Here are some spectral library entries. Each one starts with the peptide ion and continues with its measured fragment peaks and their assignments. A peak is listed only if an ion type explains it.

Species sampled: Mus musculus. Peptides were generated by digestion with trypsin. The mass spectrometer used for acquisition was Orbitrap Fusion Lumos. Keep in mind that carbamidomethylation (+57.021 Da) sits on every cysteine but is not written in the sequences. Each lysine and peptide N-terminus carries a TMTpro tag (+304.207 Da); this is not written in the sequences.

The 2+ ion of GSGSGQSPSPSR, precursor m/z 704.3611
112.087 17 immonium R-NH3
158.092 27 y1-NH3
175.118 75 y1
245.123 19 y2-NH3
305.214 27 cleaved tag
342.176 100 y3-NH3
359.202 36 y3
526.261 36 y5-NH3
543.287 57 y5
593.319 23 b4
630.318 31 y6
750.405 20 a6
778.398 46 b6
815.400 23 y8
837.436 23 a7
865.431 56 b7
959.448 25 y10
1046.483 26 y11
1049.516 31 b9
Posterior probability: 99%

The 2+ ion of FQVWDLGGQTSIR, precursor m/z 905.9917
120.080 8 immonium F
159.091 7 immonium W
175.118 30 y1
201.123 7 internal SI
271.175 6 y2-NH3
288.202 8 y2
302.113 5 internal WD
305.213 14 cleaved tag
375.234 9 y3
424.287 19 a1
452.282 24 b1
476.282 7 y4
552.344 7 a2
580.340 32 b2
651.413 6 a3
679.408 19 b3
718.383 12 y7
831.466 100 y8
865.484 5 b4
929.462 5 y9-NH3
946.492 12 y9
980.512 18 b5
1132.570 22 y10
1231.641 9 y11
1342.669 7 y12-NH3
1359.696 10 y12
1506.763 6 b11-NH3
Posterior probability: 99%